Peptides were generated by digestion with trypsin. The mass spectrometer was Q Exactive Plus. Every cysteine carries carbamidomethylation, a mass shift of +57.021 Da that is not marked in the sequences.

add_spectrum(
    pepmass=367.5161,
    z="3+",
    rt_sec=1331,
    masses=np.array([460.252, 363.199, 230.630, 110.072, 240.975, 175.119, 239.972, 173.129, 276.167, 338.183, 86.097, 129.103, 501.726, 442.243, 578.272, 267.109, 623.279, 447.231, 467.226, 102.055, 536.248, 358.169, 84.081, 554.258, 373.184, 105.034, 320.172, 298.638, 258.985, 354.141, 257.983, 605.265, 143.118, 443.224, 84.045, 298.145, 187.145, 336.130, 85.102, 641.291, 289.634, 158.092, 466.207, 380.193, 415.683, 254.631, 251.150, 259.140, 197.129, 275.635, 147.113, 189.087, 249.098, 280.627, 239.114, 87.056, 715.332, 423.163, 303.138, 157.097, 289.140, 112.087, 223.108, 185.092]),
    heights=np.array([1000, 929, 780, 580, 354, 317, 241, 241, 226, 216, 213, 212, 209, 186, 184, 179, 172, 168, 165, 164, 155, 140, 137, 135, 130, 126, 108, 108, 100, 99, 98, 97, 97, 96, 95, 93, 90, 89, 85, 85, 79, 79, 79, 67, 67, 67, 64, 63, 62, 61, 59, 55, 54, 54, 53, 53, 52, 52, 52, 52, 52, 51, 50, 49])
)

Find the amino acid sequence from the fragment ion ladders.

Precursor m/z = 367.5161, charge = 3+, neutral mass = 1099.526 Da.

From a start of water plus a proton (19.018), the y ions read from the C-terminal end:
y1 175.119: +156.101 = R
y2 276.167: +101.048 = T
y3 363.199: +87.032 = S
y4 460.252: +97.053 = P
Intact peptide (MH+) less the final y ion: 640.28 = an unresolved gap

b ladder, starting at 1.007 for a proton, read from the N-terminus:
b(n) 338.183: +337.176 = an unresolved gap
b(n) 467.226: +129.043 = E
b(n) 554.258: +87.032 = S
b(n) 641.291: +87.033 = S

That gives {337.176}ESSPSTR; these steps do not settle the rest.

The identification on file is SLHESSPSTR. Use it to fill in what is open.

337.176 = SLH (calculated 337.175)
Whole peptide: calculated 1099.526 Da, measured 1099.526.

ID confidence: 99%
Fragment assignments: {"84.045": "imm(E-H2O)", "86.097": "imm(L/I)", "102.055": "imm(E)", "110.072": "imm(H)", "112.087": "imm(R-NH3)", "157.097": "SP-CO internal", "158.092": "y1-NH3", "173.129": "a2", "175.119": "y1", "185.092": "SP internal", "189.087": "ST internal", "230.630": "y4++", "239.114": "HE-CO internal", "249.098": "HE-H2O internal", "251.150": "LH internal", "259.140": "y2-NH3", "267.109": "HE internal", "276.167": "y2", "320.172": "b3-H2O", "336.130": "HES-H2O internal", "338.183": "b3", "354.141": "HES internal", "363.199": "y3", "380.193": "LHE internal", "442.243": "y4-H2O", "443.224": "y4-NH3", "460.252": "y4", "467.226": "b4", "536.248": "b5-H2O", "554.258": "b5", "623.279": "b6-H2O", "641.291": "b6"}